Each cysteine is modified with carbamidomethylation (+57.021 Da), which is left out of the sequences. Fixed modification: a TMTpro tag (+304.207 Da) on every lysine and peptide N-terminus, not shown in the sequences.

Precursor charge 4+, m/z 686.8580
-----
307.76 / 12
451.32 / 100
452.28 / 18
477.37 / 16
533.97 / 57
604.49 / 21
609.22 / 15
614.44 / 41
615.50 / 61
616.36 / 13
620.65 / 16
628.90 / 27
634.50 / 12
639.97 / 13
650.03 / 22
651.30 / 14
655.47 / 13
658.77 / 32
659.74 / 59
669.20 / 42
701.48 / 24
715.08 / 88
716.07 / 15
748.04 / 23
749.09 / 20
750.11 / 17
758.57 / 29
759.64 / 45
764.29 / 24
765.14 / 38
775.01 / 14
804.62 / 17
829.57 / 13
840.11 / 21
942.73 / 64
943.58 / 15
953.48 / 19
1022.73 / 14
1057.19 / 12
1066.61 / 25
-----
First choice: YNLEELYQAVENLCSYK [0.99]
Chemical formula: C111[13C]14H192N24[15N]4O38S
Calculated monoisotopic mass: 2743.4024 Da
Precursor mass error: +0.2 ppm
Explained intensity: 58%
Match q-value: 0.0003
Taxon: Homo sapiens
Residues whose order the peaks leave open: Y1-E5, Q8-A9, E11-L13
Matched peaks:
307.76 → y2++
451.32 → y1+
452.28 → y1+ isotope
533.97 → b6++
614.44 → y2+
615.50 → b7++
650.03 → y8-H2O++
658.77 → y8++
701.48 → y3+
715.08 → b9++
758.57 → y10++
764.29 → b10++
840.11 → y11++
942.73 → b13++
953.48 → b5+
1022.73 → b14++
1057.19 → b15-H2O++
1066.61 → b6+

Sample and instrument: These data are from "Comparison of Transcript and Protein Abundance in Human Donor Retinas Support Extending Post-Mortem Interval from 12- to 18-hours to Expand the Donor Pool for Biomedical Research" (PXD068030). Species sampled: Homo sapiens. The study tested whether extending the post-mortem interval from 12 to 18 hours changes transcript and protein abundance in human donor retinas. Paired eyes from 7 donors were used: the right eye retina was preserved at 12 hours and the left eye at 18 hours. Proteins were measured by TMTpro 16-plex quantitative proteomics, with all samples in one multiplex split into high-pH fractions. The digest was prepared with trypsin. Instrument = Orbitrap Eclipse; fragmentation = CID. Fragment masses are of low resolution, good to about 0.5 m/z.